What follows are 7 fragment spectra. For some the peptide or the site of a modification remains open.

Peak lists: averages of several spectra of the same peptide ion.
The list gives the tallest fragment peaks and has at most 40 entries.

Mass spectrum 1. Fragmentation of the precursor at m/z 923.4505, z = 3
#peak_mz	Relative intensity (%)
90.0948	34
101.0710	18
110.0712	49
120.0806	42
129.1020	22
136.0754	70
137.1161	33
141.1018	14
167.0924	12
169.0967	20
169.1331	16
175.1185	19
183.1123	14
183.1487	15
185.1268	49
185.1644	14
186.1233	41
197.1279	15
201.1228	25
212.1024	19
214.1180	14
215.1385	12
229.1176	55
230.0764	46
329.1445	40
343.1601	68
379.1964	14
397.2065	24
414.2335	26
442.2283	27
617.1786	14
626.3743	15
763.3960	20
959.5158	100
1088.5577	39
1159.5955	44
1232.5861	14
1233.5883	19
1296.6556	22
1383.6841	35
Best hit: IDNVLVCPNSNCISHAEPVSSSFAVR(+10.01)
Estimated probability: 0.90
Calculated monoisotopic mass: 2767.3297 Da | Protein: Aspartate carbamoyltransferase regulatory chain (pyrI, P0A7F3) | Organism: Escherichia coli
Labelled peaks:
* 110.07 = immonium H
* 120.08 = immonium F
* 169.13 = PV-CO internal
* 185.13 = y(1)
* 186.12 = NV-CO internal
* 197.13 = PV internal
* 201.12 = a(2)
* 212.10 = PN internal
* 214.12 = NV internal
* 229.12 = b(2)
* 230.08 = DN internal
* 329.14 = DNV internal
* 343.16 = b(3)
* 397.21 = AEPV internal
* 414.23 = a(4)
* 442.23 = b(4)
* 763.40 = y(7)
* 959.52 = y(9)
* 1088.56 = y(10)
* 1159.60 = y(11)
* 1296.66 = y(12)
* 1383.68 = y(13)

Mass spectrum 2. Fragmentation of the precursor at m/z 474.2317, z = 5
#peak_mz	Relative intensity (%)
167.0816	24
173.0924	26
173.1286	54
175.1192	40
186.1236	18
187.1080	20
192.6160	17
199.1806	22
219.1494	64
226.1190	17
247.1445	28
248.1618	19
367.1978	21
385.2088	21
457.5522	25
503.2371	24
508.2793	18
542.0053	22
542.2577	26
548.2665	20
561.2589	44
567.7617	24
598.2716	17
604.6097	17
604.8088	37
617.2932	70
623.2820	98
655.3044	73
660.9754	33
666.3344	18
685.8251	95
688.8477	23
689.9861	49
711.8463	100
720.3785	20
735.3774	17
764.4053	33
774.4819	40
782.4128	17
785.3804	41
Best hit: LSPSLGESSHHVCPRCSGTGTVR
Estimated probability: 0.60
Other candidates: something unlisted (0.40)
Labelled peaks:
* 173.13 = a(2)
* 175.12 = y(1)
* 367.20 = b(4)-H2O
* 385.21 = b(4)
* 666.33 = b(7)-H2O
* 785.38 = b(15)-H2O^2+

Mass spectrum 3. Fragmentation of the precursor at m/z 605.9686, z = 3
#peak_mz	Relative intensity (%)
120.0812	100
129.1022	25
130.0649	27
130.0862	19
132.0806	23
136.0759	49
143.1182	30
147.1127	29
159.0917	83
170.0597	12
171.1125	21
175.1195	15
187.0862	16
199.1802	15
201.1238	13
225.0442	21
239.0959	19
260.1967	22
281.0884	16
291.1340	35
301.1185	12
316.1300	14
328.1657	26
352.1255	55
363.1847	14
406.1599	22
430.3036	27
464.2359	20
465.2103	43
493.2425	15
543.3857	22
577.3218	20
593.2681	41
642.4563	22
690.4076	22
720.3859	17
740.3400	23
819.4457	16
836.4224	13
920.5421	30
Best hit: (+27.99)-HDAIQFAWELLTSEK
Estimated probability: 0.99
Calculated monoisotopic mass: 1814.8839 Da | Protein: Alanine--tRNA ligase (alaS, P00957) | Organism: Escherichia coli
Labelled peaks:
* 120.08 = immonium F
* 129.10 = y(1)-H2O
* 130.09 = y(1)-NH3
* 147.11 = y(1)
* 159.09 = immonium W
* 281.09 = b(2)
* 316.13 = WE internal
* 352.13 = b(3)
* 363.18 = y(3)
* 464.24 = y(4)
* 465.21 = b(4)
* 577.32 = y(5)
* 593.27 = b(5)
* 690.41 = y(6)
* 740.34 = b(6)
* 819.45 = y(7)

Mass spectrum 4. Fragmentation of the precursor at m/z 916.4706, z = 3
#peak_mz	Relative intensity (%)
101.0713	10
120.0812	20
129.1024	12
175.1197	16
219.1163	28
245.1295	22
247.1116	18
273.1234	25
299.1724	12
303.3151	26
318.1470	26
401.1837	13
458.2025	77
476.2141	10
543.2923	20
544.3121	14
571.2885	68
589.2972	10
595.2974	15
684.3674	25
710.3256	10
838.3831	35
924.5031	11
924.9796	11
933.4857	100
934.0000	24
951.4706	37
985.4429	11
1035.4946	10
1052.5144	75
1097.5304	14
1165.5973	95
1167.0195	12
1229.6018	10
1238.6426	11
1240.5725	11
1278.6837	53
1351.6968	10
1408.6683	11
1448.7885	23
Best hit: M(+15.99)QKFDTRTFQGLILTLQDYWAR
Estimated probability: 0.90
Calculated monoisotopic mass: 2746.3901 Da | Protein: Glycine--tRNA ligase alpha subunit (glyQ, P00960) | Organism: Escherichia coli
Labelled peaks:
* 101.07 = immonium Q
* 120.08 = immonium F
* 175.12 = y(1)
* 299.17 = QGL internal
* 595.30 = y(4)
* 710.33 = y(5)
* 838.38 = y(6)
* 951.47 = y(7)
* 1035.49 = y(8)-NH3
* 1052.51 = y(8)
* 1165.60 = y(9)
* 1278.68 = y(10)
* 1448.79 = y(12)

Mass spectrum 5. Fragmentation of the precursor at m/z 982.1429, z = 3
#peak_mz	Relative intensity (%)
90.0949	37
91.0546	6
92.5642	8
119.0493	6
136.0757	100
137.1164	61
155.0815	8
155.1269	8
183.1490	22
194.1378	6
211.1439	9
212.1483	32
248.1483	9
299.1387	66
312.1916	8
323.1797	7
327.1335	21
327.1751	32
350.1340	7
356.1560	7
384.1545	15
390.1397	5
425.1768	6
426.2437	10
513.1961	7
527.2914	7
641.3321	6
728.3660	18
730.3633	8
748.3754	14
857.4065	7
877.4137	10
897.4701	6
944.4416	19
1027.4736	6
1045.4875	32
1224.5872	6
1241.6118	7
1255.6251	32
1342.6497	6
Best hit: YYGEK(+8.01)IENKNPGNSSPITSESNTVDGK(+8.01)
Estimated probability: 0.99
Calculated monoisotopic mass: 2943.4069 Da
Labelled peaks:
* 136.08 = immonium Y
* 137.12 = y(1)-H2O
* 155.08 = PG internal
* 155.13 = y(1)
* 183.15 = PI-CO internal
* 194.14 = y(2)-H2O
* 211.14 = PI internal
* 212.15 = y(2)
* 299.14 = a(2)
* 312.19 = PIT internal
* 323.18 = GEK(+8.01) internal
* 327.13 = b(2)
* 327.18 = y(3)
* 350.13 = YGE internal
* 356.16 = a(3)
* 384.15 = b(3)
* 426.24 = y(4)
* 513.20 = b(4)
* 527.29 = y(5)
* 641.33 = y(6)
* 728.37 = y(7)
* 857.41 = y(8)
* 944.44 = y(9)
* 1045.49 = y(10)
* 1255.63 = y(12)
* 1342.65 = y(13)

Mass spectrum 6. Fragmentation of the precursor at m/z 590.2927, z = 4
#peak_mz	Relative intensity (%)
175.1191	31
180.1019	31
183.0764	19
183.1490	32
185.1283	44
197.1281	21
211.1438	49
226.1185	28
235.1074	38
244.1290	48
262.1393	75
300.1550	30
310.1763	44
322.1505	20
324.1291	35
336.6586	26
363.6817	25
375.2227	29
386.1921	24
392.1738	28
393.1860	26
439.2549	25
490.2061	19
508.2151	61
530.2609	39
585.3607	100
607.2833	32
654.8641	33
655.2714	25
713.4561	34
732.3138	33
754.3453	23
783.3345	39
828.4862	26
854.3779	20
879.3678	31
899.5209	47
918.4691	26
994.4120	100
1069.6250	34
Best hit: VPSHAD(+79.97)FQAQQGLADKPLIDK
Estimated probability: 0.90
Calculated monoisotopic mass: 2357.1417 Da | Protein: Nickel-binding periplasmic protein (nikA, P33590) | Organism: Escherichia coli
Labelled peaks:
* 197.13 = b(2)
* 244.13 = y(2)-H2O
* 262.14 = y(2)
* 300.16 = LAD internal
* 322.15 = PSH internal
* 375.22 = y(3)
* 393.19 = PSHA internal
* 439.25 = PLID internal
* 585.36 = y(5)
* 654.86 = y(12)-NH3^2+
* 713.46 = y(6)
* 828.49 = y(7)
* 899.52 = y(8)
* 1069.63 = y(10)

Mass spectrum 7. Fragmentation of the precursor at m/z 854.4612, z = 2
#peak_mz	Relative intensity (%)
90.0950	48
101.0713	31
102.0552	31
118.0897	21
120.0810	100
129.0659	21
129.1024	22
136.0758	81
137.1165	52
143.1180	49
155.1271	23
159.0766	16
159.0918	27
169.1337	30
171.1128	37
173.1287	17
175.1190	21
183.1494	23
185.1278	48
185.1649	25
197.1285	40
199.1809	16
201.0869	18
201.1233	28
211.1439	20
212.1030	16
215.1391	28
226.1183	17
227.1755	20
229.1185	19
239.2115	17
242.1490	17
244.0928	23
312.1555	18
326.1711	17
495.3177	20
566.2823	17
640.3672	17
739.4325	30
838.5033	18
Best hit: GVDVAEGELVVLENVR(+10.01)
Estimated probability: 0.90
Calculated monoisotopic mass: 1706.9078 Da | Protein: Phosphoglycerate kinase (pgk, P0A799) | Organism: Escherichia coli
Labelled peaks:
* 102.06 = immonium E
* 129.10 = a(2)
* 185.13 = y(1)
* 640.37 = y(5)
* 739.43 = y(6)
* 838.50 = y(7)

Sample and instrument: The sample originates from Escherichia coli. The fragments were produced by HCD.